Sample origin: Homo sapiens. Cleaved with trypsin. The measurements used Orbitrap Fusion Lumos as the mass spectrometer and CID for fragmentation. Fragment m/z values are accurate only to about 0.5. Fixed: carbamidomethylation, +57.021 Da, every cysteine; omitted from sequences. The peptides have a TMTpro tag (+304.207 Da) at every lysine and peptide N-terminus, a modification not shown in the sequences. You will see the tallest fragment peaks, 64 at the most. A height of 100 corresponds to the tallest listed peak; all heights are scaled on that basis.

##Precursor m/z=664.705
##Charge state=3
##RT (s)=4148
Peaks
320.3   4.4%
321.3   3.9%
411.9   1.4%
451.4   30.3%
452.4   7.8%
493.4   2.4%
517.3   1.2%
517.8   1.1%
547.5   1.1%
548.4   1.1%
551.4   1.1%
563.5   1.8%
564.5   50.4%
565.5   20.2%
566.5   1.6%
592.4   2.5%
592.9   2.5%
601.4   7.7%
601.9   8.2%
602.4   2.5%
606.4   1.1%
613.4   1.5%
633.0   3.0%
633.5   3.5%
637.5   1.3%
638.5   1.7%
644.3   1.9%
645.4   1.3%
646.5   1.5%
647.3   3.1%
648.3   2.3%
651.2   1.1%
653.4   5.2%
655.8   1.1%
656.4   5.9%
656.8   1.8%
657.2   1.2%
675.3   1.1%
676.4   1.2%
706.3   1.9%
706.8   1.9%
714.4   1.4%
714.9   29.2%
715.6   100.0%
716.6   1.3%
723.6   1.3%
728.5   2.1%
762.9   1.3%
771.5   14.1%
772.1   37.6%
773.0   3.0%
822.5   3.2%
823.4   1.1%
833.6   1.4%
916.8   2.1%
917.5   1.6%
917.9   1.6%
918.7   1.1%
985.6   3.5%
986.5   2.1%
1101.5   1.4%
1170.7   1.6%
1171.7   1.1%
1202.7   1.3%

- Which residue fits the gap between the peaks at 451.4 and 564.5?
  Gap of 113.1 observed, consistent with residue mass 113.1 for leucine or isoleucine (L/I).

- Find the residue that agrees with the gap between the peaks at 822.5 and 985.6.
  Observed difference: 163.1. Matching residue: tyrosine (Y). Residue mass: 163.1.

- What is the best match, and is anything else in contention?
  QNQFYDTQVIK
Assignment confidence: high

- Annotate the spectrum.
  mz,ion
451.4,y1
452.4,y1 iso1
493.4,b5 2+
564.5,y2
565.5,y2 iso1
592.4,b7-H2O 2+
601.4,b7 2+
656.4,b8-H2O 2+
714.9,b9 2+
771.5,b10 2+ or y10-H2O 2+
822.5,b4
823.4,b4 iso1
985.6,b5
986.5,b5 iso1

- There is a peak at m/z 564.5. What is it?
  The identity of the m/z 564.5 peak is y2: the last 2 residues (IK), charge 1+.

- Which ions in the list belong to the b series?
  b4, b5, b7 and b9.

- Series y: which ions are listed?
  y1 and y2.

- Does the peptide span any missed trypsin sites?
  The peptide contains none.